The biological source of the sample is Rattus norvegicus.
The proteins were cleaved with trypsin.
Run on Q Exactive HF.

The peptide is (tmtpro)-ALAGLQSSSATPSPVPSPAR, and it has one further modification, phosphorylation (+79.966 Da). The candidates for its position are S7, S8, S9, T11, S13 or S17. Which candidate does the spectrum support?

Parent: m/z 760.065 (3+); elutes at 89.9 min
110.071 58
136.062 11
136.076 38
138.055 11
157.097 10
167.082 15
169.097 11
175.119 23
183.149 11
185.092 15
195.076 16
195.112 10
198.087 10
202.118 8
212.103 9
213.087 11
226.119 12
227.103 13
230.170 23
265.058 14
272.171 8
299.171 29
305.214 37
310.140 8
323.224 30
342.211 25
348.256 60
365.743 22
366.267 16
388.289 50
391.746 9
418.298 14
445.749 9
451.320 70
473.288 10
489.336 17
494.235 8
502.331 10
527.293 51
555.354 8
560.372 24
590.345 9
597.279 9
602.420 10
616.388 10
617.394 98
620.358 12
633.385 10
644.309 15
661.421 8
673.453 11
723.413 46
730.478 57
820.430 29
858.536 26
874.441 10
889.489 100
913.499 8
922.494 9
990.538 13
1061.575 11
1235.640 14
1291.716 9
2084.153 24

Fits S13, not T11: y_9++ at 494.235 and b_11+ at 1291.716. Ion(s) y_9++ at 494.235 and b_11+ at 1291.716: match for S13, no match for S9. S13, not S17, is consistent with y_5+ at 527.293 and y_7+ at 723.413. The peptide is (tmtpro)-ALAGLQSSSATPS(ph)PVPSPAR; the site is S13.

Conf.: highly likely
Peak annotations: 175.119 (y_1+), 527.293 (y_5+), 723.413 (y_7+), 494.235 (y_9++), 489.336 (b_2+), 560.372 (b_3+), 617.394 (b_4+), 730.478 (b_5+), 858.536 (b_6+), 1291.716 (b_11+), 889.489 (y_9-H3PO4+), 990.538 (y_10-H3PO4+), 1061.575 (y_11-H3PO4+), 1235.640 (y_13-H3PO4+), 348.256 (a_1+), 299.171 (internal GLQ), 305.214 (tag ion)